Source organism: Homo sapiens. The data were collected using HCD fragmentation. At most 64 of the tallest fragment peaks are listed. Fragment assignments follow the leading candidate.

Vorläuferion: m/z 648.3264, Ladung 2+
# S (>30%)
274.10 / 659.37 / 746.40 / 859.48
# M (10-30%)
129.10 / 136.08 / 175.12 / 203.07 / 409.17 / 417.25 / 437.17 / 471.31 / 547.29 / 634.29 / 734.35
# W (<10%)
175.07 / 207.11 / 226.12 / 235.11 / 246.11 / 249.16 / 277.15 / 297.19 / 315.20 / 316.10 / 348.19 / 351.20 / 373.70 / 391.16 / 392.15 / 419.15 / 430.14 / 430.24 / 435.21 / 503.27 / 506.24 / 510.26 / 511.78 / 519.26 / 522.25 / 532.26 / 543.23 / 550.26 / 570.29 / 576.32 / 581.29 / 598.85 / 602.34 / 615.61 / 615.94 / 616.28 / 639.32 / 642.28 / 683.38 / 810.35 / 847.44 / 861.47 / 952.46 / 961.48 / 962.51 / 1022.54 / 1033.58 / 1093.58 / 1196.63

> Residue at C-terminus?
Arginine (R)

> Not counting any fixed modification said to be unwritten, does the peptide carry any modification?
No, none to report.

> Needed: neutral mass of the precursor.
1294.638 Da, found by subtracting 1.00728 from the m/z and multiplying the difference by 2.

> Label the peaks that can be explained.
175.12 y1 +R, 471.31 y4 +PAK, 602.34 y5 +M, 659.37 y6 +G, 746.40 y7 +S, 373.70 y7^2+, 859.48 y8 +L, 430.24 y8^2+, 1022.54 y9 +Y, 511.78 y9^2+, 1093.58 y10 +A, 547.29 y10^2+, 203.07 b2 +SD, 274.10 b3 +A, 437.17 b4 +Y, 550.26 b5 +L, 503.27 y9-NH3^2+, 419.15 b4-H2O, 175.07 a2, 246.11 a3, 409.17 a4, 639.32 prec-H2O^2+, 207.11 int(AY-CO), 235.11 int(AY), 249.16 int(YL-CO), 277.15 int(YL), 297.19 int(PAK), 348.19 int(AYL), 136.08 Y immonium

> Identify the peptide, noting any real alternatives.
SDAYLSGMPAKR, probability 99%